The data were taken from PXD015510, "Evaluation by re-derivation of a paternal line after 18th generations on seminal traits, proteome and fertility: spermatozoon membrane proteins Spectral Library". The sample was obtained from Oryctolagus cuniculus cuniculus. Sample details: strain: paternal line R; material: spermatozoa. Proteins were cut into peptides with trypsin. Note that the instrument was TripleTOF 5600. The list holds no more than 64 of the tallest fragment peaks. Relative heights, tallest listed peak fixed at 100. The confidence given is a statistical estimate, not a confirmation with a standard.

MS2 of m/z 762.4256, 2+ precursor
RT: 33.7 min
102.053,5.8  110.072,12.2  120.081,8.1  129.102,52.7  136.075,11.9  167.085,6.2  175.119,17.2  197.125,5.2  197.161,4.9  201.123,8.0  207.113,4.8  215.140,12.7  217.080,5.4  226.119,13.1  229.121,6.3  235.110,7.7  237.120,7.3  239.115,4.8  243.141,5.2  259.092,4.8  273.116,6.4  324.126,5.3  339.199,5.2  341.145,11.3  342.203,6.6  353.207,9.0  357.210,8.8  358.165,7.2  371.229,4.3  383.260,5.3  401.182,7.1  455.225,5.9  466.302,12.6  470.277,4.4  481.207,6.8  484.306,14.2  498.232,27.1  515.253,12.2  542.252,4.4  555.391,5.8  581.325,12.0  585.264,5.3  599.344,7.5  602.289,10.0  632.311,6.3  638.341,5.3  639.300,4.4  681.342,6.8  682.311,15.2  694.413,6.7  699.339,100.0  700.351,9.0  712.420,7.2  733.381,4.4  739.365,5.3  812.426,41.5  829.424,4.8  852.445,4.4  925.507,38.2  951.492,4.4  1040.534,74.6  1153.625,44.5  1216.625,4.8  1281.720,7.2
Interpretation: ELKIDIIPSPQDR [weak, 50%]; else ELKLDIIPSPQDR [weak, 50%]
Peak identities (best match):
  102.053 a1
  175.119 y1
  215.140 a2
  226.119 int(PQ)
  273.116 y2-NH3
  341.145 int(PQD)
  342.203 int(IDI)
  357.210 int(KID)
  371.229 b3
  401.182 y3-NH3
  466.302 b4-H2O
  484.306 b4
  498.232 y4-NH3
  515.253 y4
  581.325 b5-H2O
  585.264 y5-NH3
  599.344 b5
  602.289 y5
  681.342 y6-H2O
  682.311 y6-NH3
  694.413 b6-H2O
  699.339 y6
  712.420 b6
  812.426 y7
  925.507 y8
  1040.534 y9
  1153.625 y10
  1281.720 y11